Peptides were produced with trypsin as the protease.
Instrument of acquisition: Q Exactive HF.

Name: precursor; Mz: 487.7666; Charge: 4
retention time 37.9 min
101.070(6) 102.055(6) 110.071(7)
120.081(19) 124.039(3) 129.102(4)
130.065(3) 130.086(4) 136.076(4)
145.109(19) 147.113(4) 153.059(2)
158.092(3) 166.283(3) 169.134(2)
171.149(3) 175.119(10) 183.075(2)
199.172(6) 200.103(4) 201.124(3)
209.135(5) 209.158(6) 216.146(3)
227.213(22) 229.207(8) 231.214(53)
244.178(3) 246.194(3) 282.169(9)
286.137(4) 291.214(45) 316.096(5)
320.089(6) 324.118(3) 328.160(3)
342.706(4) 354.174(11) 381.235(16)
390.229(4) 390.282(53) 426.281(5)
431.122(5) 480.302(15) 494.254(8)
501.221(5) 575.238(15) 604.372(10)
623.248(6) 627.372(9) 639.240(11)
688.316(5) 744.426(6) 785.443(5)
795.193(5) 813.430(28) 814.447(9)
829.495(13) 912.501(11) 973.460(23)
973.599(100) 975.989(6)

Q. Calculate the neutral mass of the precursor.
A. Subtract 1.00728 from the m/z and multiply the result by 4: 1947.037 Da.

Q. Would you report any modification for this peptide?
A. Yes, it has an iTRAQ 4-plex tag on the N-terminus, oxidation on M11 and an iTRAQ 4-plex tag on K15.

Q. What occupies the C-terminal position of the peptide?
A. Lysine (K).

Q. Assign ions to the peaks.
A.
- 102.055: Imm-E
- 110.071: Imm-H
- 120.081: Imm-F
- 145.109: whole tag
- 282.169: b1
- 286.137: GEV internal
- 291.214: y1
- 320.089: GM(+15.99)D internal
- 381.235: b2
- 390.282: y2
- 480.302: b3
- 604.372: y4
- 627.372: b4
- 785.443: a6
- 813.430: b6
- 912.501: b7

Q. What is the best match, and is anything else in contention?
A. (+144.10)-HVVFGEVVEGM(+15.99)DVVK(+144.10)
P(correct): 99%